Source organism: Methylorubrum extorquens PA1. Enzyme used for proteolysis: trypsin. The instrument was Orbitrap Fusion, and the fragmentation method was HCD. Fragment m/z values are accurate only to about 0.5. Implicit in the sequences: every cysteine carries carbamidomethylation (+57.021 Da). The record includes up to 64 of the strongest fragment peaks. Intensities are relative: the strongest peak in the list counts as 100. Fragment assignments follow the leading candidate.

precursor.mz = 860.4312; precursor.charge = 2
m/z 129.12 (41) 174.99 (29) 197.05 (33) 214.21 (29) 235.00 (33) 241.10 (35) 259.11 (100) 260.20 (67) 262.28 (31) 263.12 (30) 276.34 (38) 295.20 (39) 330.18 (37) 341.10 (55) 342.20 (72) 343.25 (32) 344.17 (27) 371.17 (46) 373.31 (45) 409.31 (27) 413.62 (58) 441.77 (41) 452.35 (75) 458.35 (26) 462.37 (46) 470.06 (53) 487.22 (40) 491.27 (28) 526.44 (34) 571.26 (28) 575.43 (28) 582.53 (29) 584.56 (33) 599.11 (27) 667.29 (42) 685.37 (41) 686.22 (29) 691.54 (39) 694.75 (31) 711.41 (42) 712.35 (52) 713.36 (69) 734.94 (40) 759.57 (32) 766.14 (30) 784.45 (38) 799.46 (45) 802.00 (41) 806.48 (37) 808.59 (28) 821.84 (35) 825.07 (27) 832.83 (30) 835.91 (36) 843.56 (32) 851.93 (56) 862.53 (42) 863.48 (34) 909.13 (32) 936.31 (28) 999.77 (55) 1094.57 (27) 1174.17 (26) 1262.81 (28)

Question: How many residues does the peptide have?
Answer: The peptide is 14 residues long.

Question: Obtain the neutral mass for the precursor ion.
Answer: 1718.848 Da. Working: subtract the proton mass 1.00728 from the m/z, then multiply by 2.

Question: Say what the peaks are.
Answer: y1 (174.99) | b3 (373.31) | a4 (458.35) | y3 (462.37) | a5 (571.26) | b5-17 (582.53) | y5 (691.54) | b7 (799.46) | y6 (806.48)

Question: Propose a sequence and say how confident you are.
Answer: MKILLAEDDNDMRR
Probability: 0.99

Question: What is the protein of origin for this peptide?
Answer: Response regulator (BK022_11570, A0A1S1P663), residues 1 to 14.